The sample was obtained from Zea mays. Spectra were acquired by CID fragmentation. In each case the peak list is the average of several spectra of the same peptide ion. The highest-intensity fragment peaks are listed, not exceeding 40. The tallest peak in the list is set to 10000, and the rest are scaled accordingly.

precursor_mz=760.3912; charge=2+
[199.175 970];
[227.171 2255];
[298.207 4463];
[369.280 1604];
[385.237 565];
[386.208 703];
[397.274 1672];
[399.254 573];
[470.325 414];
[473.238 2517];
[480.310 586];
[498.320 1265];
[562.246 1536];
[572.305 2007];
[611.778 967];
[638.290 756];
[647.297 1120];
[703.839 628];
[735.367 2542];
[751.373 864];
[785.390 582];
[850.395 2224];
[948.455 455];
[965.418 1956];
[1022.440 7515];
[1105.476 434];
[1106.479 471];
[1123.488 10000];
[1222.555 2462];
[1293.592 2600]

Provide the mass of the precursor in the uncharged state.
1518.768 Da [(m/z − 1.00728) × 2].

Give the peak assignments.
386.208 y3 | 473.238 y4 | 572.305 y5 | 735.367 y6 | 850.395 y7 | 965.418 y8 | 1022.440 y9 | 1123.488 y10 | 562.246 y10^2 | 1222.555 y11 | 611.778 y11^2 | 1293.592 y12 | 647.297 y12^2 | 703.839 y13^2 | 227.171 b2 | 298.207 b3 | 397.274 b4 | 498.320 b5 | 785.390 b8 | 948.455 b9 | 1105.476 y10-18 | 638.290 y12-18^2 | 480.310 b5-18 | 199.175 a2 | 369.280 a4 | 470.325 a5 | 751.373 prec-18^2 | 385.237 int. LAVT | 1106.479 y10-18 M+1

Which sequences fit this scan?
LLAVTGDDYVSNPR
Chance of being right: 0.99

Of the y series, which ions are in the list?
y3, y4, y5, y6, y7, y8, y9, y10, y11, y12 and y13.

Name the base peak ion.
Assignment for m/z 1123.488: y10, i.e. the last 10 residues (TGDDYVSNPR), charge 1+.

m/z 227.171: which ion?
The peak at m/z 227.171 is assigned to b2, which represents the first 2 residues (LL), charge 1+.